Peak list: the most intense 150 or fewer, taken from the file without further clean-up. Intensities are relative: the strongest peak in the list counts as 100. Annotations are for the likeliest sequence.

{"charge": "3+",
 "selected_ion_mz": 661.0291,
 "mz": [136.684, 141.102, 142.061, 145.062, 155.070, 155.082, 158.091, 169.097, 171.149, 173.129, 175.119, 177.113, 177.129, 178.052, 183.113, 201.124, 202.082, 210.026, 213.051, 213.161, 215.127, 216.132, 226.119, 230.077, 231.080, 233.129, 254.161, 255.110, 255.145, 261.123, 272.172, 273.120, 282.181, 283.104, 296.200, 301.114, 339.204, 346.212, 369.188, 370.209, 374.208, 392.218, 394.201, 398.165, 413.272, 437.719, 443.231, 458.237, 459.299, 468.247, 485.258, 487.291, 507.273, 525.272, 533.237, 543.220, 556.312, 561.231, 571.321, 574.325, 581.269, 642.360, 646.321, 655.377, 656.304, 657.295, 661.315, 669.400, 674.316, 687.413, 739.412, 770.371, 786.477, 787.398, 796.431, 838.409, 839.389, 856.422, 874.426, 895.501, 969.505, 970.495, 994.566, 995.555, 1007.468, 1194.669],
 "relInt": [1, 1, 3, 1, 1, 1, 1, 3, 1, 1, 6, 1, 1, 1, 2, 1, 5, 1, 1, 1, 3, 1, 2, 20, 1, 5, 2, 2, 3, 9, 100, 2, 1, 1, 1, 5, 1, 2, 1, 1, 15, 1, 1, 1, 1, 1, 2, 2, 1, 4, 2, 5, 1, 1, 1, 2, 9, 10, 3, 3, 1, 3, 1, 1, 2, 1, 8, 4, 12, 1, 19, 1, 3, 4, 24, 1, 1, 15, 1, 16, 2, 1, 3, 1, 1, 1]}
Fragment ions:
141.102  internal-AP-CO
145.062  a1
155.082  internal-GP
158.091  y1-NH3
169.097  internal-AP
173.129  internal-LS-CO
175.119  y1
183.113  internal-LS-H2O
201.124  internal-LS
202.082  a2
213.161  internal-LV
226.119  internal-GAP
230.077  b2
231.080  b2 13C
233.129  internal-PY-CO
254.161  y2-H2O
255.145  y2-NH3
261.123  internal-PY
272.172  y2
273.120  a3
282.181  internal-PAL
283.104  b3-H2O
301.114  b3
339.204  internal-GPAL
369.188  y3-H2O
370.209  y7^2+
374.208  internal-PYI
398.165  b4
458.237  y4
468.247  internal-PALAD
487.291  internal-PYIL
533.237  a5
543.220  b5-H2O
561.231  b5
571.321  y5
574.325  internal-PYILS
642.360  y6
646.321  a6
656.304  b6-H2O
674.316  b6
687.413  internal-PYILSL
739.412  y7
787.398  b7
796.431  y8
856.422  b8-H2O
874.426  b8
895.501  y9
969.505  b9-H2O
994.566  y10
Rank 1: [Carbamidomethyl]-DGAPYILSLVVGPALADPR (confidence 0.70)

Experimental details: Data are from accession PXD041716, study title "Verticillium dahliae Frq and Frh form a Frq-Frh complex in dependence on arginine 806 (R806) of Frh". organism=Verticillium dahliae JR2. Experimental condition: strain: JR2; material: mycelium; medium: simulated xylem medium; time: 2 days; extract: GFP pull-down eluate. Proteins were proteolysed with trypsin. The mass spectrometer was Q Exactive HF. Where isotope peaks gave a fragment's charge, it was converted to its singly charged m/z.